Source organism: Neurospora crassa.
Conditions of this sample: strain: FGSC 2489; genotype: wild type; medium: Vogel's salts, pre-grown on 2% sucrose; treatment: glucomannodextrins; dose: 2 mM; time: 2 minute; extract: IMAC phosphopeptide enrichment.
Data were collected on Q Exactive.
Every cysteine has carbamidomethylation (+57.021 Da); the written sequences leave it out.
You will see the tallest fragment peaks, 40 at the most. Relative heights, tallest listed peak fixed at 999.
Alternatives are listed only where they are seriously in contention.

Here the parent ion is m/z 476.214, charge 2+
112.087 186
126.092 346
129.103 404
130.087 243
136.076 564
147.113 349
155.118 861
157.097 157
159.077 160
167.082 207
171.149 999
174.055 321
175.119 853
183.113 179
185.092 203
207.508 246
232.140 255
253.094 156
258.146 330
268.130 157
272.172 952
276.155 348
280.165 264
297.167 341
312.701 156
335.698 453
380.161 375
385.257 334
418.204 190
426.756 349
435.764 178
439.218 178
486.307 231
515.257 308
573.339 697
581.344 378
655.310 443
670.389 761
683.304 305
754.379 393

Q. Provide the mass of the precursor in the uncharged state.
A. The calculation (m/z − 1.00728) × 2 returns 950.413 Da.

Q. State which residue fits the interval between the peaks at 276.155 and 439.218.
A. The peaks are 163.063 apart, matching tyrosine (Y) with residue mass 163.063.

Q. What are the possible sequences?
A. {"VVS(+79.97)FYEK": 0.99}

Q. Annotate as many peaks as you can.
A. 147.113 (y1 +K), 276.155 (y2 +E), 439.218 (y3 +Y), 129.103 (y1-18), 130.087 (y1-17), 258.146 (y2-18), 655.310 (y5-98), 754.379 (y6-98), 171.149 (a2), 136.076 (immonium Y)

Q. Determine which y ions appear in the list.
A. y1, y2 and y3.

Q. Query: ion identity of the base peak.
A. Ion a2 is the peak at m/z 171.149: the first 2 residues (VV), charge 1+, minus CO.

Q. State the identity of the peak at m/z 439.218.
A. m/z 439.218 is y3: the last 3 residues (YEK), charge 1+.